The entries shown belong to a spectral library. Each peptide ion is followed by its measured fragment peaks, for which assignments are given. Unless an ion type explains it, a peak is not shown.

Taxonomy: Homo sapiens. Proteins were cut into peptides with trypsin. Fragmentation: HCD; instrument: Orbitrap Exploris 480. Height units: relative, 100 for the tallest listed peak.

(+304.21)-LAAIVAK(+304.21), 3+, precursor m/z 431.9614
305.215 22 cleaved tag
390.304 7 a1
418.299 29 b1
451.320 44 y1
489.336 57 b2
505.331 5 y2-NH3
522.357 46 y2
532.378 9 a3
560.372 100 b3
621.425 12 y3
645.462 5 a4
673.457 26 b4
Estimated confidence: 0.98

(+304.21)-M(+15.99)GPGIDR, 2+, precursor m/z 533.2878
112.087 12 imm R-NH3
157.108 5 y1-H2O
158.093 10 y1-NH3
175.119 100 y1
273.119 6 y2-NH3
290.145 6 y2
305.215 6 cleaved tag
445.273 5 b2-CH4SO
501.288 57 precursor-CH4SO++
557.304 13 y5
597.300 7 y6-NH3
599.345 8 b4-CH4SO
614.324 13 y6
663.347 6 b4
Estimated confidence: 0.99

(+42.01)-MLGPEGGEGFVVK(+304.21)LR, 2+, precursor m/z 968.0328
120.081 49 imm F
146.064 16 a1
175.119 66 y1
284.125 22 GPE internal
287.142 23 b2
305.214 100 cleaved tag
344.164 22 b3
683.412 22 y10++
796.460 21 y12++
819.576 13 y4
824.969 16 y13++
1122.730 39 y7
1308.798 17 y9
1365.811 41 y10
1494.849 19 y11
1591.908 30 y12
1648.937 24 y13
Estimated confidence: 0.99

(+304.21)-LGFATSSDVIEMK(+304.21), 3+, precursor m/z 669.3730
120.081 36 imm F
161.092 6 TS-CO internal
171.077 10 TS-H2O internal
189.087 12 TS internal
203.066 6 SD internal
215.139 13 IE-CO internal
243.134 11 IE internal
272.088 16 SSD-H2O internal
290.099 11 SSD internal
305.215 24 cleaved tag
390.304 9 a1
391.146 9 TSSD internal
418.298 34 b1
451.320 96 y1
475.320 39 b2
582.360 67 y2
594.394 18 a3
622.388 95 b3
665.431 9 a4
693.427 100 b4
711.402 59 y3
776.462 18 b5-H2O
794.473 38 b5
824.487 25 y4
863.494 8 b6-H2O
881.506 7 b6
1065.551 5 b8-H2O
1083.564 86 b8
1154.640 5 a9
1182.631 11 b9
Estimated confidence: 0.99